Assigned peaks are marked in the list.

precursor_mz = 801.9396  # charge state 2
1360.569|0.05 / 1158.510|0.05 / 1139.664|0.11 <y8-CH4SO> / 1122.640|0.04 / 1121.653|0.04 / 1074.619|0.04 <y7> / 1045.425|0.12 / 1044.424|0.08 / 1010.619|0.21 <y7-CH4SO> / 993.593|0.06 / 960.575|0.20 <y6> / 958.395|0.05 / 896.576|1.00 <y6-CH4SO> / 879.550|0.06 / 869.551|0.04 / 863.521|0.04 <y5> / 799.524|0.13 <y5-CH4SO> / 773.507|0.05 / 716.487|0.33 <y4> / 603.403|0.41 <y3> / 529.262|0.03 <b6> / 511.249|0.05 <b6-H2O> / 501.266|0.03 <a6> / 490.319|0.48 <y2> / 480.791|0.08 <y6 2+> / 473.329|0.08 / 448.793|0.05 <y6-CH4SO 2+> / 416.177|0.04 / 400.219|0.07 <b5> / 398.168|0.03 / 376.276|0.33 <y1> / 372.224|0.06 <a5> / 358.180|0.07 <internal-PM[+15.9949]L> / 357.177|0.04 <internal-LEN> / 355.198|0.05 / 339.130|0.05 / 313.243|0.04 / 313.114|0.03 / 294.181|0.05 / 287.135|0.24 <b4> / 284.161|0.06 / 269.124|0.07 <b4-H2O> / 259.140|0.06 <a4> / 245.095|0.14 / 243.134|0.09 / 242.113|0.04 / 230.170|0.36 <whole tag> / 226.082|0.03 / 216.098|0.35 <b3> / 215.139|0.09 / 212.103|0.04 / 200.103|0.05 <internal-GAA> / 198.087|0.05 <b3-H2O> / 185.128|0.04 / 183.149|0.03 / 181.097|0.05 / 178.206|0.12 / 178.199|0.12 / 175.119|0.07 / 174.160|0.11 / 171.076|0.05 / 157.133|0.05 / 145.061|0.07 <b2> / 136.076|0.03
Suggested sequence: SGAALENPM[+15.9949]LLNK[+229.1629] 99%
Mass error: -0.2 ppm; Matched intensity: 70%; Neutral mass: 1601.865 Da; Stretches of unproven order: S1-G2

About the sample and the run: The sample analysed here came from Mus musculus. Recorded for this sample: run type: fraction series; material: liver; genotype: Hlcs floxed; time: 24 h fasted; tmt mix: eGFP-injected control and iCre-injected Hlcs liver knockout; fraction: 17. Peptides were produced with trypsin as the protease. MS/MS on Orbitrap Fusion Lumos, fragmentation by HCD.